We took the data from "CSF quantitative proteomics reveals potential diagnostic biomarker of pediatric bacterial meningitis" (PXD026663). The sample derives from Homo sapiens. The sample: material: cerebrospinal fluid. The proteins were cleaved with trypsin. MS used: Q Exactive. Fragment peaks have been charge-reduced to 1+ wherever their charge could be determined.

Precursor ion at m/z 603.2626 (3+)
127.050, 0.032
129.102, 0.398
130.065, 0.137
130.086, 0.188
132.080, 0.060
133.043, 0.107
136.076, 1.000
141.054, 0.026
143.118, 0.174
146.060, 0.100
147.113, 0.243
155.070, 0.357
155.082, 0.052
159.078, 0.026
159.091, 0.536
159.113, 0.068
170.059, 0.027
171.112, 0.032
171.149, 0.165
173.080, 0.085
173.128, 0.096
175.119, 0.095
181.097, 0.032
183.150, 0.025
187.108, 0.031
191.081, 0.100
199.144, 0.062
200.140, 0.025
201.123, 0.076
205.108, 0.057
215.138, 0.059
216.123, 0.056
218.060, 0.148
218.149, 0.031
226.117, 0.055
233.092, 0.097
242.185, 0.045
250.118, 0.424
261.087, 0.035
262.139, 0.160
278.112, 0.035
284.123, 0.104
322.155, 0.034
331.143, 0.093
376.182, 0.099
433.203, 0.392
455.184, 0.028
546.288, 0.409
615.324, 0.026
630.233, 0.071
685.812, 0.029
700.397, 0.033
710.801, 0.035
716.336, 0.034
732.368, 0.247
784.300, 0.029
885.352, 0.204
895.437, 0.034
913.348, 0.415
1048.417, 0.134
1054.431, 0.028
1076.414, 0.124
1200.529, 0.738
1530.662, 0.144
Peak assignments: 136.076 immonium Y | 1200.529 y10 | 159.091 immonium W | 250.118 a2 | 913.348 b8 | 546.288 y5 | 129.102 y1-H2O | 433.203 y4 | 732.368 y6 | 147.113 y1 | 885.352 a8 | 130.086 y1-NH3 | 143.118 internal-GL-CO | 262.139 y2 | 218.060 internal-C(+57.02)G | 1530.662 y13 | 1048.417 a9 | 1076.414 b9 | 133.043 immonium C(cam) | 376.182 y3 | 331.143 internal-C(+57.02)GL | 155.082 internal-PG | 278.112 b2 | 261.087 b2-NH3 | 895.437 y7 | 171.112 internal-GL
Shortlist:
1. NYC(+57.02)GLPGEYWLGNDK with a sodium ion in place of a proton (+21.982 Da) (unlocalised)	90%
Protein: Fibrinogen beta chain (FGB, P02675); Position in protein: 314-328; Measured neutral mass: 1806.766 Da